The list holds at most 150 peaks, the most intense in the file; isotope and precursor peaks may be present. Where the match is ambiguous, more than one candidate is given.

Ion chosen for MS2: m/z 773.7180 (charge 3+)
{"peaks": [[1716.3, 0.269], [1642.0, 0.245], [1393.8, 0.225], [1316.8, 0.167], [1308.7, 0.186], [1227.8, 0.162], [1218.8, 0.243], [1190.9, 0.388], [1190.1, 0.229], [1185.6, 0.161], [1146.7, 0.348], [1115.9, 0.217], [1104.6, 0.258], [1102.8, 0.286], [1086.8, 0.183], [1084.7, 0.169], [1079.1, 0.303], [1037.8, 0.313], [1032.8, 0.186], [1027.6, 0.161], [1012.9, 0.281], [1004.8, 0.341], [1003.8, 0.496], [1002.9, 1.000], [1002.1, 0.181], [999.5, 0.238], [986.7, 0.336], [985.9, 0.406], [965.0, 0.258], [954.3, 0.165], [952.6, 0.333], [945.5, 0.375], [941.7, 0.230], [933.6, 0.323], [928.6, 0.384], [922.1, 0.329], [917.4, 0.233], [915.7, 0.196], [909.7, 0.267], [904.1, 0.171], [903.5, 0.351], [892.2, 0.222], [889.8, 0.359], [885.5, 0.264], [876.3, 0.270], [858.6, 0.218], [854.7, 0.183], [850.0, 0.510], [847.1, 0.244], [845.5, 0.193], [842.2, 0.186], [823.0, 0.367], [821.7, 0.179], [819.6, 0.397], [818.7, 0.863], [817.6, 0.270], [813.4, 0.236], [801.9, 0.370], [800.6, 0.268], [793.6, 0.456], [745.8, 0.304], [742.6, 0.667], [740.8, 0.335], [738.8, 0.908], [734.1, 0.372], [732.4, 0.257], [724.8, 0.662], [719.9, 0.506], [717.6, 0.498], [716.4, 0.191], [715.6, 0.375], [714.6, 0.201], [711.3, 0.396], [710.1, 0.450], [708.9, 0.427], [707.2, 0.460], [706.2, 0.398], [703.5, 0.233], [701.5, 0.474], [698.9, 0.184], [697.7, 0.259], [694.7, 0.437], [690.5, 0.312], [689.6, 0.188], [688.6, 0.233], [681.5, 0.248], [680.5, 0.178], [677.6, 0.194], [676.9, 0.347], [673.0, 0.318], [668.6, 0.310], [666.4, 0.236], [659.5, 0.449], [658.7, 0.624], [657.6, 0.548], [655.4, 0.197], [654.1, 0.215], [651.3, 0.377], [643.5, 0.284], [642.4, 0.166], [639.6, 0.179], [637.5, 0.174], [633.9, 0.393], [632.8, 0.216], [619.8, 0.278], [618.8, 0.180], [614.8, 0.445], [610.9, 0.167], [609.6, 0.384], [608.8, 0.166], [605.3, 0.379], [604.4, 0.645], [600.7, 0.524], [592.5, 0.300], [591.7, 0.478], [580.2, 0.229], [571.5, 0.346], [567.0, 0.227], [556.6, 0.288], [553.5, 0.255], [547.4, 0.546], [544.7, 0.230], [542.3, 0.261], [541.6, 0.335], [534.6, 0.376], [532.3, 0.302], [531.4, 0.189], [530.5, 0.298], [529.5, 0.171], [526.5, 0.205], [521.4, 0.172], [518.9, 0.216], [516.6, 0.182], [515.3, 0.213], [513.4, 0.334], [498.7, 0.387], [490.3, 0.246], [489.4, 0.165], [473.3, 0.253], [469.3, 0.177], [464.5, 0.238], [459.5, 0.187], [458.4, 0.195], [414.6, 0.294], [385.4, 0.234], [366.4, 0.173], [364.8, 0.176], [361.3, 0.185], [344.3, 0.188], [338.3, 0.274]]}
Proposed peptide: no confident match
Precursor neutral mass: 2318.132 Da

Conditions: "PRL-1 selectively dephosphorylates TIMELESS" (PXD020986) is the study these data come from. This sample is of Drosophila melanogaster origin. Protease used: trypsin. Instrument: LTQ Orbitrap Elite (fragmentation by CID). Fragments were measured at unit resolution, so match them within 0.5 m/z.